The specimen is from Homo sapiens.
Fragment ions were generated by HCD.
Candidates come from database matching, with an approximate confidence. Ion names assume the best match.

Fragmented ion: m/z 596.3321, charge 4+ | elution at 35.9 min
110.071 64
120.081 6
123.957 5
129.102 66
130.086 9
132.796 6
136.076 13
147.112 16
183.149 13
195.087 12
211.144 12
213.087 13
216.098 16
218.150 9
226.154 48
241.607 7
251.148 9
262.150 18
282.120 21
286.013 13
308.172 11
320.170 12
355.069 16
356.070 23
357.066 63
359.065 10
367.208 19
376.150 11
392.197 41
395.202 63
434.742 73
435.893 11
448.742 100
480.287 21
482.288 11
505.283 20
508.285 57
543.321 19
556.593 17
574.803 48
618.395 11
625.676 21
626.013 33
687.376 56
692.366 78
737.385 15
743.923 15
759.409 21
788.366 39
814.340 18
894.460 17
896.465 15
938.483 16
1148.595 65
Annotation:
* 147.112 = y1+
* 218.150 = y2+
* 480.287 = y4+
* 692.366 = y6+
* 938.483 = y8+
* 1148.595 = y10+
* 574.803 = y10++
* 687.376 = y12++
* 743.923 = y13++
* 625.676 = y17+++
* 395.202 = b4+
* 508.285 = b5+
* 759.409 = b8+
* 896.465 = b9+
* 448.742 = b9++
* 505.283 = b10++
* 482.288 = b14+++
* 129.102 = y1-H2O+
* 130.086 = y1-NH3+
* 367.208 = a4+
* 183.149 = int. IP-CO
* 195.087 = int. GH
* 211.144 = int. IP
* 213.087 = int. PD
* 226.154 = int. PK
* 251.148 = int. HI
* 282.120 = int. SGH
* 308.172 = int. GHI
* 376.150 = int. PDY
* 110.071 = H immonium
* 136.076 = Y immonium
* 626.013 = y17+++ M+1
Sequences that fit: {"LSGHIPPGHIPKPIVM[Oxidation]PDYVAK": "99%"}
Mods: oxidation on M16
Calculated monoisotopic mass: 2381.2930 Da
Neutral mass: 2381.299 Da
Order not fixed by the main ion series: L1-H4, P6-G8, P11-K12, P13-I14, V15-M16, P17-D18, Y19-V20